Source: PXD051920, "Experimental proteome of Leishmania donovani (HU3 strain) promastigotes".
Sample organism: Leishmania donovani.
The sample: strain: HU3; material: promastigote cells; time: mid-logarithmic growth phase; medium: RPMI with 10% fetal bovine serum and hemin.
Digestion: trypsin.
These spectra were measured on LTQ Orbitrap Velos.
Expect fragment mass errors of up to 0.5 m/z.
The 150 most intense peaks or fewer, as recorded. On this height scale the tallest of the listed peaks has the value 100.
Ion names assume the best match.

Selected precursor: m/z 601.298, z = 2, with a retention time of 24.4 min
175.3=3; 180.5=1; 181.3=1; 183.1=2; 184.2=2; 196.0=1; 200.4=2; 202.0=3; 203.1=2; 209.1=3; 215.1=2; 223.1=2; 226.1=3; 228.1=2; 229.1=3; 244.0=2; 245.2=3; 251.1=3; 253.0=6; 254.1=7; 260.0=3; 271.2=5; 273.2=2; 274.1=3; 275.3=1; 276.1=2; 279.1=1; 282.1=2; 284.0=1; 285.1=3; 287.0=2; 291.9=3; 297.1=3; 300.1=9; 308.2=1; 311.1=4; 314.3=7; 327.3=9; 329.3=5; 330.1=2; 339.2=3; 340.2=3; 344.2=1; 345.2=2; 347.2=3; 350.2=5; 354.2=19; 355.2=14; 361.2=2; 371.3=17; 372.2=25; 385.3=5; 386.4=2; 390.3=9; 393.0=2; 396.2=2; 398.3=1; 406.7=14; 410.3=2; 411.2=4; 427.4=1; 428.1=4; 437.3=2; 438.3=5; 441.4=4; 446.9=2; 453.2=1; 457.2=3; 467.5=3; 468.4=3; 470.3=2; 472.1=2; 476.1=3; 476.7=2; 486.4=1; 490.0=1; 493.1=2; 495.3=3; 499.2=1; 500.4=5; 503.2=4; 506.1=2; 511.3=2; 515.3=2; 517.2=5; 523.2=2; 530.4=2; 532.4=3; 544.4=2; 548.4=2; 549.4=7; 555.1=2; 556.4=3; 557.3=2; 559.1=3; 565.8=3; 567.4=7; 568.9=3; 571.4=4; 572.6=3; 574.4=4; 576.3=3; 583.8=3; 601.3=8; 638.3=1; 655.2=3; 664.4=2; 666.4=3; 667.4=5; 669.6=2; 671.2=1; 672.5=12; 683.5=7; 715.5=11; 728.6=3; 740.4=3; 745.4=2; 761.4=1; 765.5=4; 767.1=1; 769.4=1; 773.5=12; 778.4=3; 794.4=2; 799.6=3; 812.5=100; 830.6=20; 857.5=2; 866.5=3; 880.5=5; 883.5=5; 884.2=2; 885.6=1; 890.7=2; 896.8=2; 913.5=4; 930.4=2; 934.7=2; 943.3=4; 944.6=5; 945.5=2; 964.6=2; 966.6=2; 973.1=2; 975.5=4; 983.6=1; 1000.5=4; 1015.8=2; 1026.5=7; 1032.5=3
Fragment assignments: y1 +R at 175.3 | y2 +V at 274.1 | y6 at 715.5 | y7 +P at 812.5 | y7++ at 406.7 | y8 +T at 913.5 | y9 +S at 1000.5 | b4 at 390.3 | b2-H2O at 184.2 | b3-H2O at 271.2 | b4-H2O at 372.2 | b6-NH3 at 567.4
Peptide: SNSTPPSQEVR
Probability: 0.99
Other contenders: n/a
Elemental formula: C48H80N16O20
Explained intensity: 29%
Bond coverage: 6 of 10
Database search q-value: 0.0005
Protein: Hypothetical_protein (CGC20_25910, A0A3S7X286)
Protein positions: 41-51